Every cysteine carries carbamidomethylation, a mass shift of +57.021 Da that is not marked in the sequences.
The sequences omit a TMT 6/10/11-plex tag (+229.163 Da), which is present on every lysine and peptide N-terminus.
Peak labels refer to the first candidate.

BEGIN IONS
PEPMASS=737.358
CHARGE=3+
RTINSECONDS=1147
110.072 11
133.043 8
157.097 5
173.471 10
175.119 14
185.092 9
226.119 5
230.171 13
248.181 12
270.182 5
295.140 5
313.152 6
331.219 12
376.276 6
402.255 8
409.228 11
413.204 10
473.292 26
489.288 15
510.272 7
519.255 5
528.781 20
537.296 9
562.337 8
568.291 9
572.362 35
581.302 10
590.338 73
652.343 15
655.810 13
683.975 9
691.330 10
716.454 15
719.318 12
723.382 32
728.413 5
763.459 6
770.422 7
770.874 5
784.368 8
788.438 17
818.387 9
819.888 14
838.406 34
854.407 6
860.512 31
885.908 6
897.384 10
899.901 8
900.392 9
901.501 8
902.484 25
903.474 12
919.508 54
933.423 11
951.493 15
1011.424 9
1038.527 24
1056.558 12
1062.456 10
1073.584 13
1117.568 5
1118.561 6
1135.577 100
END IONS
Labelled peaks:
175.119 y1 +R
409.228 y3 +PH
763.459 y7
860.512 y8 +P
719.318 b4
818.387 b5 +V
933.423 b6 +D
1062.456 b7 +E
691.330 a4
110.072 imm H
133.043 imm C(cam)
230.171 whole tag
First choice: N[Deamidated]CVDVDECQPGAILPHR, probability 75%

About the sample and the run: Biological source: Chlamydomonas reinhardtii. Recorded for this sample: material: extracellular vesicles from culture medium. Proteins were subjected to digestion with trypsin. Instrument = Orbitrap Fusion; fragmentation = HCD.